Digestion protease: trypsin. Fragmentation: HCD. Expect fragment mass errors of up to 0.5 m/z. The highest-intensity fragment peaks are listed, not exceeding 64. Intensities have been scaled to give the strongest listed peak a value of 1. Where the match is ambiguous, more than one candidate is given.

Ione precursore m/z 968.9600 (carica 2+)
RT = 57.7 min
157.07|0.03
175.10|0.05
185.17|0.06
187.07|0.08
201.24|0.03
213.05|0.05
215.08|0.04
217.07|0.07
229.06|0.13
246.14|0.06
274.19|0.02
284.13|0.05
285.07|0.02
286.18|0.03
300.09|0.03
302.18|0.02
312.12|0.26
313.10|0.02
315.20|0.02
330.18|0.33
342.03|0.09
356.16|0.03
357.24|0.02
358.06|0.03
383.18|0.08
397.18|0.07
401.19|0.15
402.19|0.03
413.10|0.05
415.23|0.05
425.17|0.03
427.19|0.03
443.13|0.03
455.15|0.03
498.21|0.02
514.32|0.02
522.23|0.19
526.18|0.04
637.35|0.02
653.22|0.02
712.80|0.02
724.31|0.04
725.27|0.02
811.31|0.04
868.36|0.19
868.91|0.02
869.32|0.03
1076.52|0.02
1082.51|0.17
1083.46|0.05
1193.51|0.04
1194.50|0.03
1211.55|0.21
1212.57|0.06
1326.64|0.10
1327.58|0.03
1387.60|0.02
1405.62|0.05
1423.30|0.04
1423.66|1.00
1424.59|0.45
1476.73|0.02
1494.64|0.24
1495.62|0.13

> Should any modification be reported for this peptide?
None.

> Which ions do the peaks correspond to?
175.10 is y1; 246.14 is y2; 522.23 is y4; 637.35 is y5; 724.31 is y6; 811.31 is y7; 868.36 is y8; 1082.51 is y10; 1211.55 is y11; 1326.64 is y12; 1423.66 is y13; 1494.64 is y14; 229.06 is b2; 330.18 is b3; 443.13 is b4; 514.32 is b5; 157.07 is y1-H2O; 1193.51 is y11-H2O; 1405.62 is y13-H2O; 1476.73 is y14-H2O; 312.12 is b3-H2O; 425.17 is b4-H2O; 201.24 is a2; 302.18 is a3; 415.23 is a4; 1387.60 is a14; 725.27 is y6 isotope; 1083.46 is y10 isotope; 1212.57 is y11 isotope; 1327.58 is y12 isotope; 1424.59 is y13 isotope; 1495.62 is y14 isotope

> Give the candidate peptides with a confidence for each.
{"IDTIAPDEITGSSDFEAR": "secure, 99%"}

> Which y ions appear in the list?
y1, y2, y4, y5, y6, y7, y8, y10, y11, y12, y13 and y14.

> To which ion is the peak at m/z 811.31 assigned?
The signal at m/z 811.31 is annotated y7: the last 7 residues (SSDFEAR), charge 1+.

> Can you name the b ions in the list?
b2, b3, b4 and b5.